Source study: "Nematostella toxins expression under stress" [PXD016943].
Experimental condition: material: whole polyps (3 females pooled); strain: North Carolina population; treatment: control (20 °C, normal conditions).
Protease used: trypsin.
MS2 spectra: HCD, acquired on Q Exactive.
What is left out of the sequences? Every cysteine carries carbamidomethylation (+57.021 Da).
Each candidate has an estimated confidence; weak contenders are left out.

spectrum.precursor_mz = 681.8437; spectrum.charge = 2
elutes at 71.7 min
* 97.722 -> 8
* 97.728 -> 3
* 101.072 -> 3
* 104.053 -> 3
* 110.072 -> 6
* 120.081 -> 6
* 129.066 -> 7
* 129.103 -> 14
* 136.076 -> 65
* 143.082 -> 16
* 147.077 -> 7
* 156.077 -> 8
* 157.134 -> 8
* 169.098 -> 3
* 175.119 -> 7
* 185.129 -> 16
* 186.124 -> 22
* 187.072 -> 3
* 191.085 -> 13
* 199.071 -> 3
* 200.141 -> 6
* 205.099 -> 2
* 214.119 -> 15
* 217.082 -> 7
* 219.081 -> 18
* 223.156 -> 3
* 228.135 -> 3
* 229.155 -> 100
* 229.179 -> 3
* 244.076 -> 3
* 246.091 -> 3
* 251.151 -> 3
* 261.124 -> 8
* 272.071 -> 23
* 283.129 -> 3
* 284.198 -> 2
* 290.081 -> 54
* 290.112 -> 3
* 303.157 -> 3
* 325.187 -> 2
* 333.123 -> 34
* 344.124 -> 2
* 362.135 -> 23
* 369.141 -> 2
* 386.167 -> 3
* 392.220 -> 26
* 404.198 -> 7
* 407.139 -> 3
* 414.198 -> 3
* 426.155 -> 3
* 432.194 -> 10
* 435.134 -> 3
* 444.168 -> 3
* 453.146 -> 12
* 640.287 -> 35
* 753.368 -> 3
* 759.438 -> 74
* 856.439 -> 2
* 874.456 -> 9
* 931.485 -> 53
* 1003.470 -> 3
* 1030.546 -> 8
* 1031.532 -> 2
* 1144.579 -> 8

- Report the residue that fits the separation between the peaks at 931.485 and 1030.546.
  Observed difference: 99.061. Matching residue: valine (V). Residue mass: 99.068.

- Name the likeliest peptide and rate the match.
  SMNVGDPSSTLVR
Probability correct: 99%

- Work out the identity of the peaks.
  175.119 y1, 759.438 y7, 874.456 y8, 931.485 y9, 1030.546 y10, 219.081 b2, 333.123 b3, 432.194 b4, 191.085 a2, 404.198 a4, 386.167 internal-NVGD, 104.053 immonium M